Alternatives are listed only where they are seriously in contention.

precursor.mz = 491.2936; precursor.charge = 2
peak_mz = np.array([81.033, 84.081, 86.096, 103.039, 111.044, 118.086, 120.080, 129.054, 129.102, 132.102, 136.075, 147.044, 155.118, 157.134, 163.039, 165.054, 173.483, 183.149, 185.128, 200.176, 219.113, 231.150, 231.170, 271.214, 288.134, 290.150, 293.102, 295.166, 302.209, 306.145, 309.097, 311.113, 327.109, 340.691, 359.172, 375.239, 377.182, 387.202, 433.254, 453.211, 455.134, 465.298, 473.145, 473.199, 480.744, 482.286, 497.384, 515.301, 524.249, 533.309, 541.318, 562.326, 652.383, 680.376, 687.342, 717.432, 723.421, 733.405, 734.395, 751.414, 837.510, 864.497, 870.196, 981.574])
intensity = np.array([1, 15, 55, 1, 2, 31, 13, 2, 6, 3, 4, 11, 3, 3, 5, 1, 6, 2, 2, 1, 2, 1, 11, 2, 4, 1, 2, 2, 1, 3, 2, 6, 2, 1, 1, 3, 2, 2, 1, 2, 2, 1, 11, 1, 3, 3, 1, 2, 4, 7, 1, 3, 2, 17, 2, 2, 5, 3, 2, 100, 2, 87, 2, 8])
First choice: KVFSAFALV (high, 98%)
Elemental formula: C49H76N10O11; Monoisotopic mass: 980.5695 Da; Mass error: +3.2 ppm; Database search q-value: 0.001; Organism: Homo sapiens; Order not fixed by the main ion series: K1-F3, S4-A5
Explained peaks:
Imm-K-NH3 84.081
Imm-L/I 86.096
y1 118.086
Imm-F 120.080
int(AL-CO) 157.134
int(AL) 185.128
a2 200.176
int(AF) 219.113
y2 231.170
int(FSA-H2O) 288.134
int(AFA) 290.150
y3 302.209
int(FSA) 306.145
b6++ 340.691
b3 375.239
int(SAFA) 377.182
int(FSAF) 453.211
prec-H2O++ 482.286
b5-H2O 515.301
b5 533.309
a6 652.383
b6 680.376
a7 723.421
b7-H2O 733.405
b7 751.414
b8 864.497
prec 981.574

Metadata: The biological material was derived from Homo sapiens. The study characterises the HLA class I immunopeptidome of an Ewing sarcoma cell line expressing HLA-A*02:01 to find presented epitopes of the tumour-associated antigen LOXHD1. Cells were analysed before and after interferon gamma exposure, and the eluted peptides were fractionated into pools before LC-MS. Conditions of this sample: run type: fraction series; strain: SK-N-MC expressing HLA-A*02:01; material: cells; health: Ewing sarcoma; treatment: untreated; extract: HLA class I peptides (bb7.2 immunoprecipitation); fraction: 6. No protease was added before measurement. The instrument in this experiment was Orbitrap Fusion.